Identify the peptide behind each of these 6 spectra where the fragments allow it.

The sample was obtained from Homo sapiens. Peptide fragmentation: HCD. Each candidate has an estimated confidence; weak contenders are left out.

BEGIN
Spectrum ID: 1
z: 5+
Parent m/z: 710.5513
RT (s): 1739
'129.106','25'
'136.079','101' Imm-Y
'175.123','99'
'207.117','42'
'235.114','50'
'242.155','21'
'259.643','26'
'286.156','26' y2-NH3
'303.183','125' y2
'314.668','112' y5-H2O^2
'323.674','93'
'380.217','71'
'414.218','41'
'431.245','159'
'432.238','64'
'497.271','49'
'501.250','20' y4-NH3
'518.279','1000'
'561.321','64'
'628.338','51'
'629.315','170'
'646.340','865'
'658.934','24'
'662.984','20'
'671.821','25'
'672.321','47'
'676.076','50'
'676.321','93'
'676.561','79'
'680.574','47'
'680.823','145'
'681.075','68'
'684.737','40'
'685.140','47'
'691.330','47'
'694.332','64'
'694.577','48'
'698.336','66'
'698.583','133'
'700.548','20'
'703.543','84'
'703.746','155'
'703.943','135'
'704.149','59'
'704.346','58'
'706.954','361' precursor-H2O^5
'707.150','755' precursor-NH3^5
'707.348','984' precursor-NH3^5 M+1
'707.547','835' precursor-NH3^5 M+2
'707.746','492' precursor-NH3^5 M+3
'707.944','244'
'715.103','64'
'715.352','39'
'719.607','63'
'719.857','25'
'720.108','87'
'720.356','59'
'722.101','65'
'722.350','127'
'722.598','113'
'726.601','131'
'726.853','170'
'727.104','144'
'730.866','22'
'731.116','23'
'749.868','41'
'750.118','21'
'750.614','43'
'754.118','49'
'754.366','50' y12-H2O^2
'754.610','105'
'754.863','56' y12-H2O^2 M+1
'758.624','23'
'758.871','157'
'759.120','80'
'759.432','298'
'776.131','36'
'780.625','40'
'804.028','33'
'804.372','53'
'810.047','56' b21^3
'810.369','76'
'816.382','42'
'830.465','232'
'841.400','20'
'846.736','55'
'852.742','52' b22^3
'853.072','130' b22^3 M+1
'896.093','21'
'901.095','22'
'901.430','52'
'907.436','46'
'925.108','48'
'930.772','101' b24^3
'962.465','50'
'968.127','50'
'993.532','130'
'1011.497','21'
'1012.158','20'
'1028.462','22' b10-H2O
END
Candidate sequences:
1) PMAM[Oxidation]TAENLAVKHKISREEC[Carbamidomethyl]DKYALQSQQR (confidence 25%)
2) PM[Oxidation]AMTAENLAVKHKISREEC[Carbamidomethyl]DKYALQSQQR (confidence 20%)
The peaks do not settle the modification site.
Precursor neutral mass: 3547.720 Da

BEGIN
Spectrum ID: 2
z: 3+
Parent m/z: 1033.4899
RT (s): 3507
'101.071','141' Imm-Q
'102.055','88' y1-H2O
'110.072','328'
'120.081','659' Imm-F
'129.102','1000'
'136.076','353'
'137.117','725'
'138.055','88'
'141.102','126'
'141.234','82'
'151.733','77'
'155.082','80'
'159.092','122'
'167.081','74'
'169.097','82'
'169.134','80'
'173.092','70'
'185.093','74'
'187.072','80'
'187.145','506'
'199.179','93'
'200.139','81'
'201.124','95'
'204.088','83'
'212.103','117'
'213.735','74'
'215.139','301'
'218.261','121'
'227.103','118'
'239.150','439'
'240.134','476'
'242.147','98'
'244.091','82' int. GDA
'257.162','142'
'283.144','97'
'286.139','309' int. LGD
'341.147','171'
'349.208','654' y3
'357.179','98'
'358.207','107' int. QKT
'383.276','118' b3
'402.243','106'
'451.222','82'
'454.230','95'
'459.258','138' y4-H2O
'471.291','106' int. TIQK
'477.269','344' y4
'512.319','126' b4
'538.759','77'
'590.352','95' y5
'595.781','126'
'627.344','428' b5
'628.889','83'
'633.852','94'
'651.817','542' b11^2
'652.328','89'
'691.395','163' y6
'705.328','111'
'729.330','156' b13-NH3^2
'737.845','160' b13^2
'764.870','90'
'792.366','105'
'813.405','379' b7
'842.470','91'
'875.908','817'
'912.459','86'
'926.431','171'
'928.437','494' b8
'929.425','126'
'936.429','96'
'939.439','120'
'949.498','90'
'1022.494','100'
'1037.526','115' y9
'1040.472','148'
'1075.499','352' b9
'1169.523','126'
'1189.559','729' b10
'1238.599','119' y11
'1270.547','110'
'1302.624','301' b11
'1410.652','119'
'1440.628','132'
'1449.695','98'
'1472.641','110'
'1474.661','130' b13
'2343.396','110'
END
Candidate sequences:
1) RLLEDGEDFNLGDALDSSNSMQTIQKTT (confidence 99%)
Modifications: none | Species: Homo sapiens | Precursor neutral mass: 3097.448 Da

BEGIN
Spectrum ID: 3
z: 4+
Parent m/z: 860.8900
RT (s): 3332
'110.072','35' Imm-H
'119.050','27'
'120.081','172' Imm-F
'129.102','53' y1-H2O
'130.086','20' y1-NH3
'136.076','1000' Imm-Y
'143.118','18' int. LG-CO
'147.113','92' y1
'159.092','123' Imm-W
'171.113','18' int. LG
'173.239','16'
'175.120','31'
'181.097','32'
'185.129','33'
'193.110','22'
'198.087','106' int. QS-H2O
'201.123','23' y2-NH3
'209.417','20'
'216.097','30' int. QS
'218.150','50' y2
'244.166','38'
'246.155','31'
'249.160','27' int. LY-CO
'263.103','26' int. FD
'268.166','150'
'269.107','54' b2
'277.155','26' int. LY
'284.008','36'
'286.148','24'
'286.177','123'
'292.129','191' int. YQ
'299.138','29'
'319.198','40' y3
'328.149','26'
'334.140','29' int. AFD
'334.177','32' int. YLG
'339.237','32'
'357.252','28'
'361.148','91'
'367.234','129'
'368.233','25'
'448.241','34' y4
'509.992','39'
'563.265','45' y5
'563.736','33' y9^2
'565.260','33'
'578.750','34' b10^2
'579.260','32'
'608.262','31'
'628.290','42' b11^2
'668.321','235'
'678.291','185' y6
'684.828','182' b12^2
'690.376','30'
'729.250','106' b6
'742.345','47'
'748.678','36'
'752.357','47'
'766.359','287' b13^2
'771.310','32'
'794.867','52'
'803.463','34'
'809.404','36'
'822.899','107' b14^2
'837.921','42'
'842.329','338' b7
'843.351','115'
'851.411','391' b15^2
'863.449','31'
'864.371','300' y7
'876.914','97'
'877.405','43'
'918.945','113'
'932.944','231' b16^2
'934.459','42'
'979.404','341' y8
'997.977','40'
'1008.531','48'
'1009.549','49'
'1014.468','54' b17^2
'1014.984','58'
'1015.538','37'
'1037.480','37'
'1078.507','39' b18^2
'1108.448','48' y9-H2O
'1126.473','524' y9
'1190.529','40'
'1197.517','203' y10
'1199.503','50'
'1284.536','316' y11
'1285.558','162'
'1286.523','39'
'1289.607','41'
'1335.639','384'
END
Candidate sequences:
1) HMEDSEIKGEVLYLGYYQSAFDWDDETAK isolated at M+1 (confidence 90%)
Modifications: none | Species: Homo sapiens | Precursor neutral mass: 3439.531 Da (M+1 peak)

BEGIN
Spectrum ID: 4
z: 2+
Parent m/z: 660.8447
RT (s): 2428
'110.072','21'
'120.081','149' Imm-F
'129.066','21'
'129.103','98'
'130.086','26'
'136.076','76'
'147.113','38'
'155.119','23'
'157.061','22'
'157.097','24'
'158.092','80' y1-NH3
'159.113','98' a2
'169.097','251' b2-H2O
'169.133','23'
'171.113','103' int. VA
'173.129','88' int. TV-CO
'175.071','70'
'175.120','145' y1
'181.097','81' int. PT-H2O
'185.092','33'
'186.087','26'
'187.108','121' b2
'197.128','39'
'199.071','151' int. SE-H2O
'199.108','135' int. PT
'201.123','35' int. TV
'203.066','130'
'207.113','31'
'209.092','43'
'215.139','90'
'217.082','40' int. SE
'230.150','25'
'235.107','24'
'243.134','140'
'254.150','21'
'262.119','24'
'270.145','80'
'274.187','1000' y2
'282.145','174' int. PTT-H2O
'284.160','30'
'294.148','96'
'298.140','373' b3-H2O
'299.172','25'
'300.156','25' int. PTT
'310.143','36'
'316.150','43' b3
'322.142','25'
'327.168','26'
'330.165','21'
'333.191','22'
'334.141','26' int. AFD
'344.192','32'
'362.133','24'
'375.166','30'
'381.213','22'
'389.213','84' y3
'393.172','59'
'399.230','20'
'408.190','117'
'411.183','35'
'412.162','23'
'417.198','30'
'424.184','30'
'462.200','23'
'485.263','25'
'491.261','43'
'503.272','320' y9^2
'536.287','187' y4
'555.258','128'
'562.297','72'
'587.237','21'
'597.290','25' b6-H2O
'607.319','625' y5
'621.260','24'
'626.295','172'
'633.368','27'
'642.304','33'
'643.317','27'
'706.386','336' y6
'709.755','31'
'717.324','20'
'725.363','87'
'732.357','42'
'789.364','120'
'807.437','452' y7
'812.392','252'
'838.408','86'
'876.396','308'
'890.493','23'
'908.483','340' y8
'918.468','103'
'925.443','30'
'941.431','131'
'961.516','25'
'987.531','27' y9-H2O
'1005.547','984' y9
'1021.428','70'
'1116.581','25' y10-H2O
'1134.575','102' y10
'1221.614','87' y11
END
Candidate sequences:
1) VSEPTTVAFDVR (confidence 99%)
Modifications: none | Species: Homo sapiens | Precursor neutral mass: 1319.675 Da

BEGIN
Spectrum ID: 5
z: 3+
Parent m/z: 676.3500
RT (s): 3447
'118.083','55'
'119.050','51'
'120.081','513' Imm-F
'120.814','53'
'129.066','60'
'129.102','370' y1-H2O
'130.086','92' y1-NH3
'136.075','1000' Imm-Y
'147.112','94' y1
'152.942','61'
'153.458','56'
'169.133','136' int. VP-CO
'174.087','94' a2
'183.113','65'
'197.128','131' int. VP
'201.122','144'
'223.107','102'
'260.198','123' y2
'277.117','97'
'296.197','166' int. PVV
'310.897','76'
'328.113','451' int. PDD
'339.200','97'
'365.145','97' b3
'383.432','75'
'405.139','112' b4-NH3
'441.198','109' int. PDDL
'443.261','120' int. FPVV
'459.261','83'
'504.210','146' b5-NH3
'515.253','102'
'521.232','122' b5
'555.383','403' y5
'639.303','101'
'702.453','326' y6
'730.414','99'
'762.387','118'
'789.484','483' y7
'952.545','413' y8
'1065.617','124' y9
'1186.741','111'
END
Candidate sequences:
1) NSYGVPDDLLYSFPVVIK isolated at M+1 (confidence 90%)
Modifications: none | Species: Homo sapiens | Precursor neutral mass: 2026.028 Da (M+1 peak)

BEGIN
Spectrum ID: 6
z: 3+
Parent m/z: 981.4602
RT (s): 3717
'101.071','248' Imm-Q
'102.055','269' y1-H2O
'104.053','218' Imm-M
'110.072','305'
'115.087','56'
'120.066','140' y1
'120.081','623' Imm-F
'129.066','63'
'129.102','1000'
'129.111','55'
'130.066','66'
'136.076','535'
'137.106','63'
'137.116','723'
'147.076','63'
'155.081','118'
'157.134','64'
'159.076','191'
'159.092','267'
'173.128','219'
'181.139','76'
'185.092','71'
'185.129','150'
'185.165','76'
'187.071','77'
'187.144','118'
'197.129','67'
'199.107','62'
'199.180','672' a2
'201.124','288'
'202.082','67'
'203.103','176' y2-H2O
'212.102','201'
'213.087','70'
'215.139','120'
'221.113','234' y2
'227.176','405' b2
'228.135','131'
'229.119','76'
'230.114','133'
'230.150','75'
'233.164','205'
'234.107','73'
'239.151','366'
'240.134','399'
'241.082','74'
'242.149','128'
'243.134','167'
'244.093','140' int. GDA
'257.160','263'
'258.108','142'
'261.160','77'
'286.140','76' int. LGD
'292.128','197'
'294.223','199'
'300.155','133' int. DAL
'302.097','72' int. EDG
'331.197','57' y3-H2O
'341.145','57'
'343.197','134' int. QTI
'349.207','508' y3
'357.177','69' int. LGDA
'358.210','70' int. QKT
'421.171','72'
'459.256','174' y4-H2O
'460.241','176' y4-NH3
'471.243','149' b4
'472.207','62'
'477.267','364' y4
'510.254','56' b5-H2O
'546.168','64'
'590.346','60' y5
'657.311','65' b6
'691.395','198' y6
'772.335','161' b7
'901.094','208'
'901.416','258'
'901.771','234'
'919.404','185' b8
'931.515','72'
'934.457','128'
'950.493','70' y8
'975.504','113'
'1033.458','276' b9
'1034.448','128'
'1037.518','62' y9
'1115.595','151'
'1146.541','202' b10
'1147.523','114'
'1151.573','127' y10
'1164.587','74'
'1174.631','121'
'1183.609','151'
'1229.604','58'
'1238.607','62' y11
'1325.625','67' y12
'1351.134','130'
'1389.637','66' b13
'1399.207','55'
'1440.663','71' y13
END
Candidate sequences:
1) LLEDGEDFNLGDALDSSNSMQTIQKTT (confidence 99%)
Modifications: none | Species: Homo sapiens | Precursor neutral mass: 2941.359 Da